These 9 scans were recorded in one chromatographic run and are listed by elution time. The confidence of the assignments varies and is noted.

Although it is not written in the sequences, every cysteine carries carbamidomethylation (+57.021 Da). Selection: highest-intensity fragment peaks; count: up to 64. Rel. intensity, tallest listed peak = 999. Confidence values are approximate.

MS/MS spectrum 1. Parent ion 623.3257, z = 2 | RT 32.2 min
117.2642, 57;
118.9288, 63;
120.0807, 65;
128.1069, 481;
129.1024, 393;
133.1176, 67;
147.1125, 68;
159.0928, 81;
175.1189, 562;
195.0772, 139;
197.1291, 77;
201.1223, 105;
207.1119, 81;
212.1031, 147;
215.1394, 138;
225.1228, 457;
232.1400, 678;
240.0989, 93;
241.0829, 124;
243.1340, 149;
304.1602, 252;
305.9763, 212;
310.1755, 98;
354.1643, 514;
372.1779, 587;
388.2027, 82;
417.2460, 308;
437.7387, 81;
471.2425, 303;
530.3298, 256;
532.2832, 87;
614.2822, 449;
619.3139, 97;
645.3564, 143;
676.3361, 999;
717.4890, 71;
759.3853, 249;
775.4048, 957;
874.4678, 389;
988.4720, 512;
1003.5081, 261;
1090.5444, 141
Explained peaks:
ion	m/z
y1 +R	175.12
y2 +G	232.14
y5 +GKD	532.28
y6 +S	619.31
y7 +G	676.34
y8 +V	775.40
y8^2	388.20
y9 +V	874.47
y9^2	437.74
y10 +E	1003.51
y11 +S	1090.54
b2 +[+42.0106]-LS	243.13
b3 +E	372.18
b4 +V	471.24
b2-H2O	225.12
b3-H2O	354.16
a1	128.11
a2	215.14
Best candidate: [+42.0106]-LSEVVGSGKDGR
Est. probability: 0.90
Organism: Homo sapiens

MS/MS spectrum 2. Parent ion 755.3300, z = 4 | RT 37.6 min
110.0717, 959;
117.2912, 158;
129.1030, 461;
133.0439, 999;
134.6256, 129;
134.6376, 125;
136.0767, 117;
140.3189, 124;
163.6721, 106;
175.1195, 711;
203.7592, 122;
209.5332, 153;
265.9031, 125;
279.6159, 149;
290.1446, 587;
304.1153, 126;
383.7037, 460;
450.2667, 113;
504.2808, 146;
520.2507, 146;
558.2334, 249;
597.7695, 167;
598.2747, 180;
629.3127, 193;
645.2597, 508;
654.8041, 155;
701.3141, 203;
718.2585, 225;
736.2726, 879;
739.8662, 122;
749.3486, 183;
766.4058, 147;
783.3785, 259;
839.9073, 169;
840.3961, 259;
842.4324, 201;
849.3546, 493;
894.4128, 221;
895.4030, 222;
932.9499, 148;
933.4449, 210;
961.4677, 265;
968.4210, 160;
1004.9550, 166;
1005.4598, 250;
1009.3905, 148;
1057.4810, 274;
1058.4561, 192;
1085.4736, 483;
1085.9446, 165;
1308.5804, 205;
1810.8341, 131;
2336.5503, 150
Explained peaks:
ion	m/z
y1 +R	175.12
y2 +D	290.14
y7	701.31
y9 +GH	895.40
y10 +Y	1058.46
y11^2 +H	598.27
y12^2 +L	654.80
y14^2 +AV	739.87
y15^2 +S	783.38
y16^2 +N	840.40
y18^2 +GE	933.44
y20^2 +GS	1005.46
y21^2 +C	1085.47
b6	736.27
b7 +I	849.35
b8 +C	1009.39
y19-NH3^2	968.42
b5-H2O	558.23
b5-H2O^2	279.62
b6-H2O	718.26
imm H	110.07
imm C(cam)	133.04
imm Y	136.08
Best candidate: HSSYTCICGSGENSAVLHYGHAGAPN[+0.9840]DR
Est. probability: 0.95
Organism: Homo sapiens

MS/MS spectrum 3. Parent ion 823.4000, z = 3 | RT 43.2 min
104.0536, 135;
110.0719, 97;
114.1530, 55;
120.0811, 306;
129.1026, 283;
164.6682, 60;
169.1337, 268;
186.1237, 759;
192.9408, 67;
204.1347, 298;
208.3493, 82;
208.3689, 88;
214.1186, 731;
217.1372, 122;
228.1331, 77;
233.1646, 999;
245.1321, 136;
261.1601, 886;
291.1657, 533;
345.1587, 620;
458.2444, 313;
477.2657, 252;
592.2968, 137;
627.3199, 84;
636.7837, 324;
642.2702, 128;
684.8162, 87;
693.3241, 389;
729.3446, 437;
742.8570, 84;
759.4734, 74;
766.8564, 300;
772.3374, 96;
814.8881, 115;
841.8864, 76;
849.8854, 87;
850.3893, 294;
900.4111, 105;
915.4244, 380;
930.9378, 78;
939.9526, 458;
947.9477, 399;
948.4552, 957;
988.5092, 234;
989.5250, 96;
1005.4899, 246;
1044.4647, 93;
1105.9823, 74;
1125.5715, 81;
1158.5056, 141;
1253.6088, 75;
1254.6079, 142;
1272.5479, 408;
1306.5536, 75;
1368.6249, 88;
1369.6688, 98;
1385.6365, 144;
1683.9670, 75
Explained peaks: -
Best candidate: no peptide assigned

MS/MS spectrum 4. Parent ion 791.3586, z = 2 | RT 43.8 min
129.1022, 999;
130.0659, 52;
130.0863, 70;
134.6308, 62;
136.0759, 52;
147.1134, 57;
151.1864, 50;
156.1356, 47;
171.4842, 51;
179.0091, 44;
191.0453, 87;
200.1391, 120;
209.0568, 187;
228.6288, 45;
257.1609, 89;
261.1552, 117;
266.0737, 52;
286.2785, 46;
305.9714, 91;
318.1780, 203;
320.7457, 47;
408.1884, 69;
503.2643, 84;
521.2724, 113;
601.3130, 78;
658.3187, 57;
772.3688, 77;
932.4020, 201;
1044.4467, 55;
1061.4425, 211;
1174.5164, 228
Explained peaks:
ion	m/z
y1 +K	147.11
y2 +N	261.16
y3 +G	318.18
y5 +PW	601.31
y6 +G	658.32
y8 +GG	772.37
y9 +C	932.40
y10 +E	1061.44
y11 +L	1174.52
b2 +E[+21.9819]G	209.06
b4 +AK	408.19
b5 +L	521.27
y1-H2O	129.10
y1-NH3	130.09
b2-H2O	191.05
b5-H2O	503.26
int(AK)	200.14
int(GAK)	257.16
Best candidate: EGAKLECGGGPWGNK, carrying a sodium ion in place of a proton (+21.982 Da) at an undetermined site
Est. probability: 0.90
Organism: Homo sapiens

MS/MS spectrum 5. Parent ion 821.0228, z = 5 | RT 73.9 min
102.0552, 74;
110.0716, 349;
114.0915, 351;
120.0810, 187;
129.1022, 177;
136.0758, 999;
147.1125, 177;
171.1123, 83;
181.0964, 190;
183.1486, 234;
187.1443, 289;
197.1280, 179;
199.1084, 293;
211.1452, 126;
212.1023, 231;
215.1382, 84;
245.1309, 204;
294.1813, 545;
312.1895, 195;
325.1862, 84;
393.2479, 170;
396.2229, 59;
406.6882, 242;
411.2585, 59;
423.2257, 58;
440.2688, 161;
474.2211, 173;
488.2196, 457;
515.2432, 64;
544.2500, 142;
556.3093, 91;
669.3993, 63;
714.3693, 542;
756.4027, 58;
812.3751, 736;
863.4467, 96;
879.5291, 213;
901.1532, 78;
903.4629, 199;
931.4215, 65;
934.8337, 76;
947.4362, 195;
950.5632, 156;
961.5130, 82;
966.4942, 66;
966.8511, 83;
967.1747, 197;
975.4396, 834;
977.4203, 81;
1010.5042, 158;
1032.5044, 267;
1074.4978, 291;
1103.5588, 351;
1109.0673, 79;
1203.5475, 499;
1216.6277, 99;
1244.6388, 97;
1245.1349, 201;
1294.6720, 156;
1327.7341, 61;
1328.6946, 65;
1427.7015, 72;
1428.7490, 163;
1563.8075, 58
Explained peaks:
ion	m/z
y1 +K	147.11
y2 +F	294.18
y3 +V	393.25
y3^2	197.13
y4 +Y	556.31
y5 +L	669.40
y7 +PI	879.53
y7^2	440.27
y8 +A	950.56
y11 +ETF	1327.73
y12 +T	1428.75
y20^2	1109.07
y23^2 +TGL	1244.64
y27^3	966.85
y29^2 +VE	1563.81
b4	544.25
b7 +PGN	812.38
b7^2	406.69
b8 +Y	975.44
b8^2	488.22
b9 +V	1074.50
b10 +E	1203.55
y1-H2O	129.10
b9-CH4SO	1010.50
a2	245.13
a8	947.44
int(GL)	171.11
int(PT-H2O)	181.10
int(PI-CO)	183.15
int(TI-CO)	187.14
int(PT)	199.11
int(PI)	211.15
int(TI)	215.14
int(PTI)	312.19
int(PTIV)	411.26
imm E	102.06
imm H	110.07
imm F	120.08
imm Y	136.08
y23^2 M+1	1245.13
Best candidate: [+26.0157]-VM[+15.9949]DRPGNYVEPTIVTGLGHDASIAHTETFAPILYVFK
Est. probability: 0.40
Other candidates: other, 0.60

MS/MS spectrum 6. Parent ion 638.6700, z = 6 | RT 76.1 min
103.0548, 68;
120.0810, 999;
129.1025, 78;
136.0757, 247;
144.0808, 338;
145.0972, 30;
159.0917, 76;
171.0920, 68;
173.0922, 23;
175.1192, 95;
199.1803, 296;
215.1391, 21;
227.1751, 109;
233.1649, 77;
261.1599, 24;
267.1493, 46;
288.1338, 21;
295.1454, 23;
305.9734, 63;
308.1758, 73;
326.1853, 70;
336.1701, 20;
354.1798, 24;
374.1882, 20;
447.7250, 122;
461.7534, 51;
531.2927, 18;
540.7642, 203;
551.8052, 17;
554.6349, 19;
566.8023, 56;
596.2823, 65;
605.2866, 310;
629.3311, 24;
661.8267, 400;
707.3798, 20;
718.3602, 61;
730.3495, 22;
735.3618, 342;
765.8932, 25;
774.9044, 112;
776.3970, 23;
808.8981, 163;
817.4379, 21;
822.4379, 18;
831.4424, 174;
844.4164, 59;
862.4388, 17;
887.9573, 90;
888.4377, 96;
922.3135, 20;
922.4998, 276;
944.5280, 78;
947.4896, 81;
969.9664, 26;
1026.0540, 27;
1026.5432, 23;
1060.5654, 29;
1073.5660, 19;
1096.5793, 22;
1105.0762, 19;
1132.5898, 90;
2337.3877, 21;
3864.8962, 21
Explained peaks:
ion	m/z
y1 +R	175.12
y4 +EAR	531.29
y6^2 +SE	374.19
y7^2 +F	447.73
y8^2 +W	540.76
y9^2 +E	605.29
y10^2 +L	661.83
y11^2 +F	735.36
y12^2 +F	808.90
y13^2 +A	844.42
b2 +II	227.18
b16^2	831.44
b16^3	554.63
b18^2 +IL	944.53
b19^2 +Y	1026.05
b21^2 +SA	1105.08
y6-NH3	730.35
y9-H2O^2	596.28
b16-H2O^2	822.44
b20-H2O^2	1060.57
b21-NH3^2	1096.58
a2	199.18
int(TA-CO)	145.10
int(TA)	173.09
int(IT)	215.14
int(FL-CO)	233.16
int(FL)	261.16
int(FF-CO)	267.15
int(FF)	295.15
imm F	120.08
imm Y	136.08
imm W	159.09
Best candidate: IITAESGKPLKEAHGEILYSAFFLEWFSEEARR at M+2
Est. probability: 0.90
Organism: Homo sapiens

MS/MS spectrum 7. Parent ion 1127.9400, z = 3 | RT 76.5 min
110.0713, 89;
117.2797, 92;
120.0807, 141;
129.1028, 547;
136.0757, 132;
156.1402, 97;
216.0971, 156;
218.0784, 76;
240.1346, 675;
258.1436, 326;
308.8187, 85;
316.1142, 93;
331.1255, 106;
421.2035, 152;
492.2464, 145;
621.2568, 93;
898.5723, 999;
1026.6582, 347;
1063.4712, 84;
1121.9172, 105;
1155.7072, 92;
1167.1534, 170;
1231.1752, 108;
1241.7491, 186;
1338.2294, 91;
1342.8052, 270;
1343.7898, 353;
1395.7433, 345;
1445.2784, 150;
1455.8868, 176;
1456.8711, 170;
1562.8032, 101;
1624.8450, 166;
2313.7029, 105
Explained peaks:
ion	m/z
y8	898.57
y9 +K	1026.66
y10 +Q[+0.9840]	1155.71
y12 +TS	1343.79
y13 +L	1456.87
y21^2	1167.15
y22^2 +Q	1231.18
y24^2 +DV	1338.23
y25^2 +D	1395.74
y26^2 +V	1445.28
b2 +EK	258.14
b3 +Y	421.20
b4 +A	492.25
b2-H2O	240.13
prec-NH3^3	1121.92
imm Y	136.08
Best candidate: EKYAVDDVQYVDEIASVLTSQ[+0.9840]KPSVLLTLR at M+1
Est. probability: 0.70
Other candidates: EKYAVDDVQ[+0.9840]YVDEIASVLTSQKPSVLLTLR at M+1, 0.15
Organism: Homo sapiens

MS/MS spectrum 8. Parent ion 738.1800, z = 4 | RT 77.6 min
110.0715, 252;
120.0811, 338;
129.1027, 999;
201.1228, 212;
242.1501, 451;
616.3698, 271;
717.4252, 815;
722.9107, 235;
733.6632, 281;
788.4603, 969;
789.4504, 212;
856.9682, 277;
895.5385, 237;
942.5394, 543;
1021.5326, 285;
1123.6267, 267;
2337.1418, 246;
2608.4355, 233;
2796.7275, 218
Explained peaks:
ion	m/z
y5	616.37
y6 +T	717.43
y7 +A	788.46
y16^2	856.97
b8	895.54
b10 +ID	1123.63
b13^2 +LAH	722.91
b18-H2O^2	942.54
prec-NH3^4	733.66
int(LS)	201.12
int(LQ)	242.15
imm H	110.07
Best candidate: ELNRLGVLIDLAHVSVATMKATLQLSR at M+1
Est. probability: 0.90
Organism: Homo sapiens

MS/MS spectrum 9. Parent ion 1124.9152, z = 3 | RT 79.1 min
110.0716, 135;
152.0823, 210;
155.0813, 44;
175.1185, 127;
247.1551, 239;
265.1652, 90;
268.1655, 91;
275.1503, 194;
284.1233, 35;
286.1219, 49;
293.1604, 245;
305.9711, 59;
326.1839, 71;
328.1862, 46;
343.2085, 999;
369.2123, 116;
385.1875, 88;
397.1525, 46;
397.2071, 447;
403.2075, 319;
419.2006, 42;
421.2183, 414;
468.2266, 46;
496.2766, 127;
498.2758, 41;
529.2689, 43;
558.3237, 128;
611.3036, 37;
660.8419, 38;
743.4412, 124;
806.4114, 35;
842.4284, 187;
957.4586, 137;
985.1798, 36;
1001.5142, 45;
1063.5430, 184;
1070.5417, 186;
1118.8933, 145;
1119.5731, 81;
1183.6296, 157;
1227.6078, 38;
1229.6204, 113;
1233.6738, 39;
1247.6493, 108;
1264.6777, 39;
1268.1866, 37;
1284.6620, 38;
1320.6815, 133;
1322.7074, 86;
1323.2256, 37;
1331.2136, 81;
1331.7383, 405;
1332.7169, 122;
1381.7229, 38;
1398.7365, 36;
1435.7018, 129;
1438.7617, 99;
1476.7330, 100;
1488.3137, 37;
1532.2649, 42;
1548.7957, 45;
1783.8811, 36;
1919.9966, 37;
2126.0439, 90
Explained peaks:
ion	m/z
y1 +R	175.12
y3 +PA	343.21
y5 +AD	529.27
y8 +EAL	842.43
y9 +D	957.46
y10 +L	1070.54
y11 +L	1183.63
y12 +H	1320.68
y12^2	660.84
y13 +D	1435.70
y14 +I	1548.80
y19	2126.04
y19^2	1063.54
y23^2	1284.66
y27^2	1476.73
b2 +[+42.0106]-HL	293.16
b3 +Q	421.22
b7^2	403.21
b11	1247.65
y3-NH3	326.18
y20-NH3^2	1119.57
y28-NH3^2	1532.26
b2-H2O	275.15
b9-H2O	1001.51
b11-H2O	1229.62
b17-H2O	1920.00
a1	152.08
a2	265.17
prec-H2O^3	1118.89
int(PG)	155.08
int(PGI)	268.17
int(EPG)	284.12
int(PGM)	286.12
int(PGMV)	385.19
int(EPGI)	397.21
imm H	110.07
Best candidate: [+42.0106]-HLQPGMVLTVEPGIYFIDHLLDEALADPAR
Est. probability: 0.35
Other candidates: other, 0.65

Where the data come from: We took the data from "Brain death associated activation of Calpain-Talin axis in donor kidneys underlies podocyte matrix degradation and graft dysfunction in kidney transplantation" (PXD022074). The sample is from Homo sapiens. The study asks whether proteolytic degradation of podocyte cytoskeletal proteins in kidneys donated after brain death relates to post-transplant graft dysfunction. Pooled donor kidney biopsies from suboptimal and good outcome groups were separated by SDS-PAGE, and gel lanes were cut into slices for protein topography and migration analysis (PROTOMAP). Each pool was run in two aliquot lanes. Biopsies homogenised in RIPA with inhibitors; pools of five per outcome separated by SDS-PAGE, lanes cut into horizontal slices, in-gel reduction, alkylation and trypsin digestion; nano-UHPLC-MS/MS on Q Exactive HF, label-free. Sample conditions: run type: fraction series; material: kidney cortex biopsy, pooled; fraction: gel slice 13. Digestion of the proteins employed trypsin. What were the spectra measured on? Q Exactive HF.